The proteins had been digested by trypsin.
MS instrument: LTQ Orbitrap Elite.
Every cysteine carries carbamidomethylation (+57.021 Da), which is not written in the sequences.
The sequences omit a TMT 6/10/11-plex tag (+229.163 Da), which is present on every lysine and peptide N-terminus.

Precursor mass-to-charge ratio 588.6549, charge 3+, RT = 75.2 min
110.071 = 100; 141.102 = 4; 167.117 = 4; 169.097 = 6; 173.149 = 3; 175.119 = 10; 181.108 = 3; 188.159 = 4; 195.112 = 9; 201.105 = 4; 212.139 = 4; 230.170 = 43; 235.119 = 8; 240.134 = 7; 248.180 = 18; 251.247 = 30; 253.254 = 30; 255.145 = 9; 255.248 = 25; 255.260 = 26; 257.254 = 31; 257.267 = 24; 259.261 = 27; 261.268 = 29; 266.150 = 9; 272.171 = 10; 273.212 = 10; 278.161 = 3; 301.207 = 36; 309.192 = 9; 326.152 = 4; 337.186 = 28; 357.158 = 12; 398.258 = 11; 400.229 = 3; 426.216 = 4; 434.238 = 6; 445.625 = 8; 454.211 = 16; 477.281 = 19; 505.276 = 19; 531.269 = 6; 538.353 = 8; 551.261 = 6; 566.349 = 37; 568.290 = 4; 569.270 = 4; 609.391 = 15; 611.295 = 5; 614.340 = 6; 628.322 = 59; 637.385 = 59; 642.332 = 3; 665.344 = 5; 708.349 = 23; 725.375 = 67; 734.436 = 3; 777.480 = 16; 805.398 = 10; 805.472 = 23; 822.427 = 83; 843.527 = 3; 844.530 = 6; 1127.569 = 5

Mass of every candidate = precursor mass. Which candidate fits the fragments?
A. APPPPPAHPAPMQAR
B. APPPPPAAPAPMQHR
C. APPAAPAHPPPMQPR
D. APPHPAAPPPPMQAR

Answer: C
The matched b and y ions number 3 for A, 3 for B, 14 for C and 3 for D.

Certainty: confident, 99%
Peak identities: 110.071 = H immonium; 141.102 = int(PA-CO); 167.117 = int(PP-CO); 169.097 = int(PA); 175.119 = y1; 195.112 = int(PP); 230.170 = tag ion; 235.119 = int(HP); 240.134 = int(PAA); 255.145 = y2-NH3; 266.150 = int(PPA); 272.171 = y2; 273.212 = a1; 301.207 = b1; 326.152 = int(PPM); 337.186 = int(PPAA); 357.158 = int(PMQ); 398.258 = b2; 400.229 = y3; 434.238 = int(PPAAP); 454.211 = int(PPMQ); 505.276 = int(PPAAPA); 531.269 = y4; 538.353 = a4; 551.261 = int(PPPMQ); 566.349 = b4; 609.391 = a5; 611.295 = y5-NH3; 628.322 = y5; 637.385 = b5; 708.349 = y6-NH3; 725.375 = y6; 734.436 = b6; 777.480 = a7; 805.398 = y7-NH3; 805.472 = b7; 822.427 = y7; 1127.569 = y10